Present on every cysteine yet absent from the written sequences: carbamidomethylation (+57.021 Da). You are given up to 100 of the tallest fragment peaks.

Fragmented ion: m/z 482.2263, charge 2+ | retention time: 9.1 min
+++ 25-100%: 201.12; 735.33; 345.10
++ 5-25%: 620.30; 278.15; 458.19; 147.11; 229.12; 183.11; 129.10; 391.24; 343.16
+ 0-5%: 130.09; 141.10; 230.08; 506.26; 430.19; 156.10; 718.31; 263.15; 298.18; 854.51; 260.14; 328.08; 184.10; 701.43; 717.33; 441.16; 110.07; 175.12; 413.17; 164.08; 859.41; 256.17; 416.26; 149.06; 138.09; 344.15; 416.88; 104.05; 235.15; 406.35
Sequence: DLDNDLMK
ID confidence: 0.99
Mods: none
Chemical formula: C39H66N10O16S
Calculated monoisotopic mass: 962.4379 Da
Mass error: +0.2 ppm
Share of listed intensity explained: 86%
Backbone bonds with an ion: 6 of 7
Precursor neutral mass: 962.438 Da
Peak labels: 104.05 = Imm-M; 129.10 = y1-H2O; 130.09 = y1-NH3; 147.11 = y1; 201.12 = a2; 229.12 = b2; 230.08 = int DN; 260.14 = y2-H2O; 278.15 = y2; 343.16 = int LDN; 344.15 = b3; 345.10 = int DND; 391.24 = y3; 430.19 = a4; 441.16 = b4-NH3; 458.19 = b4; 506.26 = y4; 620.30 = y5; 718.31 = y6-NH3; 735.33 = y6

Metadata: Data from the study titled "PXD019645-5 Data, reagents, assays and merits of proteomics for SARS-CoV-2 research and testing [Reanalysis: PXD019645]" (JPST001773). The protein sample was treated with trypsin for digestion. Instrument used: Orbitrap Fusion Lumos.